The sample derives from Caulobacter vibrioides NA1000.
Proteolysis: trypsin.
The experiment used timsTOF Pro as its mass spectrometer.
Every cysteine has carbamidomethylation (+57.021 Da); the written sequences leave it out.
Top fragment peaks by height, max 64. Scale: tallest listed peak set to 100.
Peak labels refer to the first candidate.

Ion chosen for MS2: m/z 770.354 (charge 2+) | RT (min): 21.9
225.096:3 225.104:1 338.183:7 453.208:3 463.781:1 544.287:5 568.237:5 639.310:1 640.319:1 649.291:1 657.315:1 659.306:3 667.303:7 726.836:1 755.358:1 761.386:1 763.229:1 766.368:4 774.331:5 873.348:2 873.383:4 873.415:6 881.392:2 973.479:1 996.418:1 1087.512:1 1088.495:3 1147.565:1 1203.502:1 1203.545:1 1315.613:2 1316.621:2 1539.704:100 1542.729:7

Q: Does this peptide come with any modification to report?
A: Modifications to report: none.

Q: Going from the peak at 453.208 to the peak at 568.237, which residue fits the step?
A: Observed difference: 115.029. Matching residue: aspartate (D). Residue mass: 115.027.

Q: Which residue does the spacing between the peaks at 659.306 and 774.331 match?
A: The separation is 115.025, consistent with aspartate (D) at residue mass 115.027.

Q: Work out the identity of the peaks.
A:
  544.287 y5
  659.306 y6 +D
  774.331 y7 +D
  873.415 y8 +V
  1087.512 y10 +DV
  1315.613 y12 +LD
  726.836 y13++ +H
  225.096 b2 +SH
  338.183 b3 +L
  453.208 b4 +D
  568.237 b5 +D
  667.303 b6 +V
  766.368 b7 +V
  881.392 b8 +D
  996.418 b9 +D
  649.291 b6-H2O
  639.310 a6
  1539.704 precursor
  1316.621 y12 M+1

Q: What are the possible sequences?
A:
- SHLDDVVDDNPASR - almost certain, 99%

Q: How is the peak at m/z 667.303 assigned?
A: That peak, m/z 667.303, is b6: the first 6 residues (SHLDDV), charge 1+.

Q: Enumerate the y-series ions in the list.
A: y5, y6, y7, y8, y10, y12 and y13.

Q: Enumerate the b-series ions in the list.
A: b2, b3, b4, b5, b6, b7, b8 and b9.